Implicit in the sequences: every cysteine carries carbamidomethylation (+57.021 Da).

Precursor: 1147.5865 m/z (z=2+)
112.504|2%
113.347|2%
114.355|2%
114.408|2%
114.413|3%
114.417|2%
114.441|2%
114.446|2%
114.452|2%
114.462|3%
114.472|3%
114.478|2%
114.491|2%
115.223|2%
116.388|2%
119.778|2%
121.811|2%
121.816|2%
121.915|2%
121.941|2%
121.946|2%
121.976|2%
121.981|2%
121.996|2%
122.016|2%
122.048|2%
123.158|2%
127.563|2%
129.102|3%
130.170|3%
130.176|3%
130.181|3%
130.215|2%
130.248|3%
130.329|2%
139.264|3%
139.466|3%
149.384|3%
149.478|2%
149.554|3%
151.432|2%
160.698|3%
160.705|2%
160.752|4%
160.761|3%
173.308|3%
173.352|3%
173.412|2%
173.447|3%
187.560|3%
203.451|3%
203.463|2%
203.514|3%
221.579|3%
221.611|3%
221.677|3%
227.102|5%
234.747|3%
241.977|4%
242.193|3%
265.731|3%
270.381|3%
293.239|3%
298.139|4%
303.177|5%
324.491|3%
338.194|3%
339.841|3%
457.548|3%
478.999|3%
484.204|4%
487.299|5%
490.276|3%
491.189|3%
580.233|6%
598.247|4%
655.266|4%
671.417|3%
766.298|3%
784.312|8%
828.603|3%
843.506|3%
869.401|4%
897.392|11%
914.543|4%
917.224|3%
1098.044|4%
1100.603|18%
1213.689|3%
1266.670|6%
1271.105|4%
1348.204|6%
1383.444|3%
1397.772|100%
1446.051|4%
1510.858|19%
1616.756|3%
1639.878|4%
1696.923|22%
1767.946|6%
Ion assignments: y3 +AGR at 303.177 | y5 +AL at 487.299 | y7 +AL at 671.417 | y9 +TA at 843.506 | y10 +A at 914.543 | y12 +GE at 1100.603 | y13 +I at 1213.689 | y15 +PS at 1397.772 | y16 +L at 1510.858 | y17 +E at 1639.878 | y18 +G at 1696.923 | y19 +A at 1767.946 | b7 at 598.247 | b8 +G at 655.266 | b9 +E at 784.312 | b10 +L at 897.392 | b7-H2O at 580.233 | b9-H2O at 766.298 | a10 at 869.401 | internal PE at 227.102 | internal PEA at 298.139 | internal PEAGE at 484.204
Potential peptides:
#1 ADGGPEAGELPSIGEATAALALAGR (99%)
Modified residues: none | Monoisotopic mass: 2293.1550 Da | Explained intensity: 54% | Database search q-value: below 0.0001 | From protein: Pleckstrin homology-like domain family B member 1 (PHLDB1, Q86UU1) | Protein positions: 627-651 | Taxon: Homo sapiens | Order taken from the database: A1-E6, P11-S12, G14-E15, T17-A18, A19-L20, A21-L22, A23-R25

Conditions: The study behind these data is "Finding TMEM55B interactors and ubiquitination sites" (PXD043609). The material is from Homo sapiens. Protease: trypsin. Fragmentation was carried out by HCD, with Orbitrap Fusion Lumos as the instrument.